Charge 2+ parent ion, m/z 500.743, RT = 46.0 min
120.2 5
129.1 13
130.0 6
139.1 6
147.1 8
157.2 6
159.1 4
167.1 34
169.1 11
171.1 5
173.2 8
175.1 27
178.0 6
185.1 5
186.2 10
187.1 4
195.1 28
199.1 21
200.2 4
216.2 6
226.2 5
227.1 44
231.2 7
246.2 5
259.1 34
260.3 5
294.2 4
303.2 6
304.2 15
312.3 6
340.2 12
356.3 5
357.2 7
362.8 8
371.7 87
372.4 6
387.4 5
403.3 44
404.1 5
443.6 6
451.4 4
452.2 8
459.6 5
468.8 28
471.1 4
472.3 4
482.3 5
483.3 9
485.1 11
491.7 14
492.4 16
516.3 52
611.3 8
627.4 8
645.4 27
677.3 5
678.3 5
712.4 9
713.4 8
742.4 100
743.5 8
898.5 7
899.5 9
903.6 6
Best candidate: [-17.0265]-QM[+15.9949]PEIVER
Est. probability: 0.99
Next best: n/a
Modified residues: cyclisation to pyroglutamate on the N-terminus and oxidation on M2 | Formula: C42H69N11O15S | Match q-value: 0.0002
Fragment assignments: 175.1 = y1, 304.2 = y2, 403.3 = y3, 516.3 = y4, 645.4 = y5, 742.4 = y6, 371.7 = y6 2+, 259.1 = b2, 356.3 = b3, 485.1 = b4, 157.2 = y1-H2O, 627.4 = y5-H2O, 362.8 = y6-H2O 2+, 231.2 = a2, 491.7 = parent-H2O 2+, 404.1 = y3 isotope, 743.5 = y6 isotope

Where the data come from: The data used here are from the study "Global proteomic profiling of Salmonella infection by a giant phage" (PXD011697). The biological material was derived from Salmonella phage SPN3US. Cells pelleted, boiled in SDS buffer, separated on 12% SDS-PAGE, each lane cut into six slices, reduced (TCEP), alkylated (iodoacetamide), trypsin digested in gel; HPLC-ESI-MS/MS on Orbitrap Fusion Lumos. Sample conditions: material: cells; medium: M9CA medium with glucose. Protein cleavage by trypsin. Instrument for these spectra: Orbitrap Fusion Lumos. Fragment tolerance: 0.5 m/z.